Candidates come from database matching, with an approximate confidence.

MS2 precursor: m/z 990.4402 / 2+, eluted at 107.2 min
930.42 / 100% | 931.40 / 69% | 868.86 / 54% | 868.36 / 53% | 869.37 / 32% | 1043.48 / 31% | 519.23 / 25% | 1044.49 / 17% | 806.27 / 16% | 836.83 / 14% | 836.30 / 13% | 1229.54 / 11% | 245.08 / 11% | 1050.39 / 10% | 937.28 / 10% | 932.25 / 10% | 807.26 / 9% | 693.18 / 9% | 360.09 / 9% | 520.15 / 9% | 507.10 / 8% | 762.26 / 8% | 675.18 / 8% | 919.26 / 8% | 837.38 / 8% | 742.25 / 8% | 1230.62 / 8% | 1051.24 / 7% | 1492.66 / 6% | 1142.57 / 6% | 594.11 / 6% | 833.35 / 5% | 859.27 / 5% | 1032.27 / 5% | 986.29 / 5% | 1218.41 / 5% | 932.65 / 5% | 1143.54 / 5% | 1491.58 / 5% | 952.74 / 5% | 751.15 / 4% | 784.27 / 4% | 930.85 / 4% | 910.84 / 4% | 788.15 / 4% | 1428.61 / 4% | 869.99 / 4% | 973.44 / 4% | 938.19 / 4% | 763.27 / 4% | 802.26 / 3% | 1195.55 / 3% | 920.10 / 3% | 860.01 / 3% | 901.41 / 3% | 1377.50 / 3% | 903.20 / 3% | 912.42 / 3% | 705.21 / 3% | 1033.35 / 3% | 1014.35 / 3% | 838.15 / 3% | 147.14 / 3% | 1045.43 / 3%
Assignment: DEPM(+15.99)DM(+15.99)SVIPAGGEPFQK
Estimated confidence: secure
Mods: oxidation on M4 and oxidation on M6
Calculated mass: 1978.8652 Da
Backbone bonds with an ion: 11 of 17
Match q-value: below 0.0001
Taxon: Mus musculus
Precursor neutral mass: 1978.866 Da
Order taken from the database: D1-E2, P3-M4, D5-M6, G13-E14, P15-Q17
Fragment annotation:
147.14	y1
245.08	b2
519.23	y4
520.15	y4+i
705.21	y6
751.15	b6
762.26	y7
763.27	y7+i
833.35	y8
868.86	y16²⁺
912.42	y9-H2O
919.26	b8-H2O
920.10	b8-H2O+i
930.42	y9
937.28	b8
938.19	b8+i
1032.27	b9-H2O
1043.48	y10
1044.49	y10+i
1050.39	b9
1051.24	b9+i
1142.57	y11
1143.54	y11+i
1218.41	b11
1229.54	y12
1230.62	y12+i
1491.58	y14

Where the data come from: The biological source of the sample is Mus musculus. HA immunoprecipitation, on-bead/in-solution tryptic digestion, StageTip cleanup; 50 cm EASY-Spray C18, 190 min gradient on Ultimate 3000 coupled to Orbitrap Fusion Lumos, HCD with ion trap MS2. The sample was digested using trypsin. Mass spectrometer Orbitrap Fusion Lumos, fragmentation HCD. MS2 resolution: low (0.5 m/z tolerance).